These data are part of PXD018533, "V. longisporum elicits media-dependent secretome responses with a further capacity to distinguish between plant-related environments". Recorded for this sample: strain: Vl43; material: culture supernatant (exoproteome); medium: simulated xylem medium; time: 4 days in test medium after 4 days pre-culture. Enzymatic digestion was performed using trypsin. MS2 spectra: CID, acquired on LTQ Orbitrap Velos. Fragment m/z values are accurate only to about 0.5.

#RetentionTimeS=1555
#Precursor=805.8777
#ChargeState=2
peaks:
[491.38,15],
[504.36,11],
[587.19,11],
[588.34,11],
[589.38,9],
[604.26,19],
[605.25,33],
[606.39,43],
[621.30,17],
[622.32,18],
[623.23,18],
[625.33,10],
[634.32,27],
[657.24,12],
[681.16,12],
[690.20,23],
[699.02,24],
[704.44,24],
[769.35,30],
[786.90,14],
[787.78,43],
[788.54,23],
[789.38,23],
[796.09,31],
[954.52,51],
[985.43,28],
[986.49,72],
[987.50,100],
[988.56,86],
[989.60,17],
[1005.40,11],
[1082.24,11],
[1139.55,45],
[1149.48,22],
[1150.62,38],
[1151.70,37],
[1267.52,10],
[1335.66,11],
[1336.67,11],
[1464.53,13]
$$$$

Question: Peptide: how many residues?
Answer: It has 14 residues.

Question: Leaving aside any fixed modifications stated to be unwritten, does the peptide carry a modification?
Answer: Yes, it carries carbamidomethylation on C11.

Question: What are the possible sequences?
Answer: TLEQGQGQYDC[Carbamidomethyl]LAK (confidence 99%)

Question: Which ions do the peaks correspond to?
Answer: 491.38 is y4, 606.39 is y5, 634.32 is y11^2, 657.24 is b6, 699.02 is y12^2, 769.35 is y6, 954.52 is y8, 987.50 is b9-H2O, 1005.40 is b9, 1139.55 is y10, 1267.52 is y11, 1464.53 is b13

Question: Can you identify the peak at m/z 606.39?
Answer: The ion y5 gives the peak at m/z 606.39; it corresponds to the last 5 residues (DCLAK), charge 1+.

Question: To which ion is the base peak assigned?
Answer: At m/z 987.50: b9-H2O, corresponding to the first 9 residues (TLEQGQGQY), charge 1+ after loss of water.

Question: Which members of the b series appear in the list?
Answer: b6, b9 and b13.

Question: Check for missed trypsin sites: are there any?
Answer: None present.